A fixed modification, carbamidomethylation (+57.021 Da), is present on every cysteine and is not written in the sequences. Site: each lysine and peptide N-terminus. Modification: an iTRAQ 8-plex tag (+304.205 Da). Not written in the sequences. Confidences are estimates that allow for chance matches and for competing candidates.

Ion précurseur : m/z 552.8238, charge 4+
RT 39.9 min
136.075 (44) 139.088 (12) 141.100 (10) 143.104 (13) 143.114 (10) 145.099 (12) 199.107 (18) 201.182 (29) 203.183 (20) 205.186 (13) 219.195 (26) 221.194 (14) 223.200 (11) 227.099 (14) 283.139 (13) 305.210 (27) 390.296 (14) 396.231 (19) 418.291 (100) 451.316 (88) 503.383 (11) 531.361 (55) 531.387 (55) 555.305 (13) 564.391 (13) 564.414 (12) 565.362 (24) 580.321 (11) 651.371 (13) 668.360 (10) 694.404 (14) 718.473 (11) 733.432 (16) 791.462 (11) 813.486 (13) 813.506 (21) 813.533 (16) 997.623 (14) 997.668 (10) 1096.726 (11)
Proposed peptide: LLPQGLAVYASPENK
Conf.: secure, 99%
Share of listed intensity explained: 53%
Backbone bonds with an ion: 8 of 14
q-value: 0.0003
Species: Felis catus
Measured neutral mass: 2207.266 Da
Order not fixed by the main ion series: P3-G5, L6-A7, V8-S11
Peak assignments:
136.08	immonium Y
283.14	int. PQG
305.21	tag ion
390.30	a1
396.23	y4++
418.29	b1
451.32	y1
503.38	a2
531.39	b2
565.36	y2
694.40	y3
791.46	y4
813.51	b5
997.62	b7

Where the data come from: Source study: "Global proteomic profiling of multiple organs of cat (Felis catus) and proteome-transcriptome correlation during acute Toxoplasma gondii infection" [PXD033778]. This sample is of Felis catus origin. Experimental condition: time: 7 days post-infection. The protease used was trypsin. Which instrument? TripleTOF 5600.